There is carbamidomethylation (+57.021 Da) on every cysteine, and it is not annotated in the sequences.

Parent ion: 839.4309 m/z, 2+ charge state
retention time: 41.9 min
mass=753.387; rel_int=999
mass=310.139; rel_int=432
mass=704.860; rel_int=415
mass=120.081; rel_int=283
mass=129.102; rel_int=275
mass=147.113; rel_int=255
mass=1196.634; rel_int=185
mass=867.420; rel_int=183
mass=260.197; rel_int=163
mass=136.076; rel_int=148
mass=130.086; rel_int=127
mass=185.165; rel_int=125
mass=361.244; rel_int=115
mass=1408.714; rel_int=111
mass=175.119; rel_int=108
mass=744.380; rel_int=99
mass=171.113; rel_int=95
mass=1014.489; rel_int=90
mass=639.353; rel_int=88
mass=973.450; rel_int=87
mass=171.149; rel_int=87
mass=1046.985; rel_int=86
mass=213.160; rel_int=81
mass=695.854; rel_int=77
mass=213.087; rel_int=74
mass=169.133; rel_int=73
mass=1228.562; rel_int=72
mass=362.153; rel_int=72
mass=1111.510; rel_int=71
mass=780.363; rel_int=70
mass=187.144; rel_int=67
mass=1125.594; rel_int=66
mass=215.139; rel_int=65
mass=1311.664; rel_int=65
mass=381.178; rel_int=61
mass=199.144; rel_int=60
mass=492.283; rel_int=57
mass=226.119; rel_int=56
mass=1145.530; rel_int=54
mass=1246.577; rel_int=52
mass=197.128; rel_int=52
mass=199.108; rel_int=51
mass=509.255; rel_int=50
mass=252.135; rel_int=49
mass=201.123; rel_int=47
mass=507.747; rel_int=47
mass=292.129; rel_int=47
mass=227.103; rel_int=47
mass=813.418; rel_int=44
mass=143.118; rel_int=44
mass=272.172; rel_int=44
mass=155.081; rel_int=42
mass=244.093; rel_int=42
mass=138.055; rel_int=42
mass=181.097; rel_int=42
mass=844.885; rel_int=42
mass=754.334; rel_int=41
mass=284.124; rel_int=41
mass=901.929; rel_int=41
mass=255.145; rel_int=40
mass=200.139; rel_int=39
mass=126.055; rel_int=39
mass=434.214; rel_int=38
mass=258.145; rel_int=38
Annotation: y1 = 147.11, y2 = 260.20, y3 = 361.24, y4 = 492.28, y5 = 639.35, y10 = 1125.59, y11 = 1196.63, y12 = 1311.66, y13 = 1408.71, y13 2+ = 704.86, y14 2+ = 753.39, y1-H2O = 129.10, y1-NH3 = 130.09, y13-H2O 2+ = 695.85, y14-H2O 2+ = 744.38, b2-H2O = 155.08, b3-H2O = 252.14, int TP-CO = 171.11, int TP-H2O = 181.10, int TI-CO = 187.14, int TI-H2O = 197.13, int TP = 199.11, int PN[Deamidated] = 213.09, int TI = 215.14, int PN[Deamidated]A = 284.12, int PPN[Deamidated] = 310.14, int PPN[Deamidated]A = 381.18, F immonium = 120.08
Sequence: ATPPN[Deamidated]ATNSAIFMTIK
ID confidence: confident
Calculated mass: 1676.8444 Da | Bond coverage: 10 of 15 | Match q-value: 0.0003 | Protein match: Exported protein (VSAL_II0797, B6ES66) | Position in protein: 32-47 | Species: Aliivibrio salmonicida | Observed mass: 1676.847 Da

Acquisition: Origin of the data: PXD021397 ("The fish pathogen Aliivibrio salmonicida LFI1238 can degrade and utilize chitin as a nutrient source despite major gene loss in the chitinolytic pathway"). Sample origin: Aliivibrio salmonicida LFI1238. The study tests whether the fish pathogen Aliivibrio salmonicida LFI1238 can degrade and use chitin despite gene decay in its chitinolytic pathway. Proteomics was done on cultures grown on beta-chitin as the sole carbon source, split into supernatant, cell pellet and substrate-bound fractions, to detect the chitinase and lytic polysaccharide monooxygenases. The protease here was trypsin. Tandem mass spectra were obtained on Q Exactive by means of HCD fragmentation.